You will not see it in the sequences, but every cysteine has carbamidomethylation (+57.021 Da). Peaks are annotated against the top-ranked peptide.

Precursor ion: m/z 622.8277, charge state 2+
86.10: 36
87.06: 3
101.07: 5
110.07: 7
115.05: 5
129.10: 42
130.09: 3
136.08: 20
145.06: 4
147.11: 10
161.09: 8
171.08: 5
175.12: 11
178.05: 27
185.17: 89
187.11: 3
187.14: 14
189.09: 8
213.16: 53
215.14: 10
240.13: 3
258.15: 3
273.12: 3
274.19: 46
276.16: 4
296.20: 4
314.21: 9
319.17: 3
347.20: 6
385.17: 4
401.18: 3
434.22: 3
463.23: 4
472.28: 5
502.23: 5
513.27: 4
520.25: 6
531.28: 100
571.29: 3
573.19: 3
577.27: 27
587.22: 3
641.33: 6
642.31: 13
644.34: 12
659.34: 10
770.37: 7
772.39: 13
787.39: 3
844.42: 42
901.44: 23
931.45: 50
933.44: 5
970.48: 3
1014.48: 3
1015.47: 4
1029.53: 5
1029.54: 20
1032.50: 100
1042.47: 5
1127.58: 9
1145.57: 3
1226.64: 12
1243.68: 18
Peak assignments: 86.10 (imm(L/I)), 101.07 (imm(Q)), 129.10 (y1-18), 130.09 (y1-17), 145.06 (internal-SG), 147.11 (y1), 161.09 (internal-TS-28), 171.08 (internal-TS-18), 185.17 (a2), 187.14 (internal-LT-28), 189.09 (internal-TS), 213.16 (b2), 215.14 (internal-LT), 258.15 (y2-18), 273.12 (internal-SGQ), 276.16 (y2), 296.20 (b3-18), 314.21 (b3), 347.20 (y3), 385.17 (internal-PSAE), 434.22 (y4), 513.27 (y5-18), 531.28 (y5), 641.33 (y6-18), 642.31 (y6-17), 659.34 (y6), 770.37 (y7-17), 787.39 (y7), 844.42 (y8), 931.45 (y9), 1014.48 (y10-18), 1015.47 (y10-17), 1032.50 (y10), 1127.58 (y11-18), 1145.57 (y11)
Ranked matches:
- VLTSGQQPSAEK: confident
Modifications: none | Elemental formula: C52H89N15O20 | Precursor error: +0.0 ppm | Matched intensity: 69% | Cleavages seen: 11 of 11 | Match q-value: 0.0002 | Precursor neutral mass: 1243.641 Da | Order taken from the database: none

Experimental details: The sample was sourced from Enterobacter cloacae. Recorded for this sample: strain: ATCC 23355; material: cell lysate; extract: streptavidin enrichment of click-labelled proteins. Proteins were digested with trypsin. Spectrometer: Q Exactive Plus. These are deconvoluted peaks, so an ion of higher charge, the precursor included, can appear at its 1+ m/z.